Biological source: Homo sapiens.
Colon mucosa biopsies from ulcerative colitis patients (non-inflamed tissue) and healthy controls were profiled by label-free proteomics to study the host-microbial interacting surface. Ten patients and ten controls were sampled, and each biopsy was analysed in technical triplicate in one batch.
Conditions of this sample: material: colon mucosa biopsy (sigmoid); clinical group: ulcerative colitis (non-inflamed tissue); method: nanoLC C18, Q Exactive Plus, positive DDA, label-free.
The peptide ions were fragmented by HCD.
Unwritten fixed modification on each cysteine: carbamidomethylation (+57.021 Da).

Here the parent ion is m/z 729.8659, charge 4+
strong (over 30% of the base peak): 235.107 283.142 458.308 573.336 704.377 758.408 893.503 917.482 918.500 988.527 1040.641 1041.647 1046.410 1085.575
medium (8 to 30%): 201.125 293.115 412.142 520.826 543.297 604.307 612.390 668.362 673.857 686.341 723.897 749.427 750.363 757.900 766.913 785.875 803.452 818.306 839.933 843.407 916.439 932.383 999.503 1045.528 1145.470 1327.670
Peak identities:
283.142: int(PAN)
293.115: int(YE)
412.142: b3
458.308: y4
543.297: y10^2+
573.336: y5
604.307: b10^2+
673.857: y12^2+
704.377: y6
750.363: b12^2+
785.875: b13^2+
803.452: y7
916.439: b15^2+
917.482: y8
988.527: y9
1085.575: y10
Candidates, best first:
  HNCPKPVLNFYEANFPANVMDVIAR (confidence 0.90)
Modifications: only the fixed ones; Chemical formula: C131H198N36O36S2; Calculated monoisotopic mass: 2915.4211 Da; From protein: Probable ATP-dependent RNA helicase DDX5 (DDX5, P17844); Location: 87-111; Measured neutral mass: 2915.434 Da; Residues the ladder does not order: H1-C3, P4-F10, Y11-E12, N14-F15, V22-R25